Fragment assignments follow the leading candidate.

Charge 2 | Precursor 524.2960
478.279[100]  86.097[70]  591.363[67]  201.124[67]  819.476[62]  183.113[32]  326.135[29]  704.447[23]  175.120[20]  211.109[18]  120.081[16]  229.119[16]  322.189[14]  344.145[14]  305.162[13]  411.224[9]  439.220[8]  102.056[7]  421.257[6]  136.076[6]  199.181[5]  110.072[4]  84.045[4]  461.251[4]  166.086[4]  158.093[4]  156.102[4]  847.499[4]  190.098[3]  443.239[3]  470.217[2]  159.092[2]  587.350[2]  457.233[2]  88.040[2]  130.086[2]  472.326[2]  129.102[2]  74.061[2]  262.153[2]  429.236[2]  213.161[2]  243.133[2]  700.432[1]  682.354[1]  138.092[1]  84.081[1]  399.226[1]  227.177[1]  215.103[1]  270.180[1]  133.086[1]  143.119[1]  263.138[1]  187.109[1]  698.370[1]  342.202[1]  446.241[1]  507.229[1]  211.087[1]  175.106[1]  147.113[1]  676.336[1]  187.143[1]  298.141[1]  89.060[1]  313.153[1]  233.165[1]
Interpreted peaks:
175.120	y1+
322.189	y2+
421.257	y3+
478.279	y4+
591.363	y5+
704.447	y6+
819.476	y7+
229.119	b2+
344.145	b3+
457.233	b4+
158.093	y1-NH3+
305.162	y2-NH3+
461.251	y4-NH3+
211.109	b2-H2O+
326.135	b3-H2O+
439.220	b4-H2O+
102.056	a1+
201.124	a2+
429.236	a4+
187.109	internal-VD-CO
199.181	internal-LL-CO
215.103	internal-VD
227.177	internal-LL
270.180	internal-LGV
342.202	internal-DLL
399.226	internal-DLLG
84.045	Imm-E-H2O
86.097	Imm-L/I
88.040	Imm-D
120.081	Imm-F
Match: EVDLLGVFR [99%]
Modifications: none
Chemical formula: C48H78N12O14
Share of listed intensity explained: 84%
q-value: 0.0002
Protein: Enoyl reductase (ER) domain-containing protein (SMACR_06812, A0A8S8ZI93)
Location: 337-345
Residues whose order the peaks leave open: E1-V2

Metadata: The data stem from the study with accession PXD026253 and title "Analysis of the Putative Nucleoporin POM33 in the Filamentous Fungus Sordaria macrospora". Sample from Sordaria macrospora. Sample conditions: material: mycelium; medium: biomalt maize medium (BMM), liquid; time: 3 days growth; extract: anti-TagRFP-T pulldown, in-gel tryptic digest. Enzyme used for proteolysis: trypsin. The peptides were measured on Q Exactive HF. Fragment m/z values are singly charged equivalents where a charge could be assigned, and as recorded otherwise.